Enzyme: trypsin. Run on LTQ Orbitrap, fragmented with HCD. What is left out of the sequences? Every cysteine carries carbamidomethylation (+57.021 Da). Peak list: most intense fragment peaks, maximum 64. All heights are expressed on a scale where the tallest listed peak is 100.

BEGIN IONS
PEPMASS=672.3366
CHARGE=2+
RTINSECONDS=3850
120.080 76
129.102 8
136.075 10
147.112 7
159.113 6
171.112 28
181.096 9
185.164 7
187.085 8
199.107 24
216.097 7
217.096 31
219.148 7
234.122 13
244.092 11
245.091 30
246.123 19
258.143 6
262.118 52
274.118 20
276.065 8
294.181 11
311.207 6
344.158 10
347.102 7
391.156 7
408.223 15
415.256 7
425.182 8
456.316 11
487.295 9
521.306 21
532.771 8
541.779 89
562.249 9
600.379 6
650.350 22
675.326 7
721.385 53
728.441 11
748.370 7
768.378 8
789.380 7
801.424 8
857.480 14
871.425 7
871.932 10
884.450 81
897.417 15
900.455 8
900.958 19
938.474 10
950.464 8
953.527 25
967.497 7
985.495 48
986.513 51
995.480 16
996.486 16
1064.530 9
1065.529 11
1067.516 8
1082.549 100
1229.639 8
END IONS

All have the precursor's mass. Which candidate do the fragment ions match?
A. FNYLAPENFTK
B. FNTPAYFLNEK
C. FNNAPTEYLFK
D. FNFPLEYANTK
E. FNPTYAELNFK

E

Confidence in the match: 0.99
Fragment ions:
- 147.112: y1+
- 294.181: y2+
- 408.223: y3+
- 521.306: y4+
- 650.350: y5+
- 721.385: y6+
- 884.450: y7+
- 985.495: y8+
- 1082.549: y9+
- 541.779: y9++
- 262.118: b2+
- 129.102: y1-H2O+
- 1064.530: y9-H2O+
- 1065.529: y9-NH3+
- 532.771: y9-H2O++
- 245.091: b2-NH3+
- 234.122: a2+
- 171.112: internal PT-CO
- 181.096: internal PT-H2O
- 199.107: internal PT
- 562.249: internal PTYAE
- 120.080: immonium F
- 136.075: immonium Y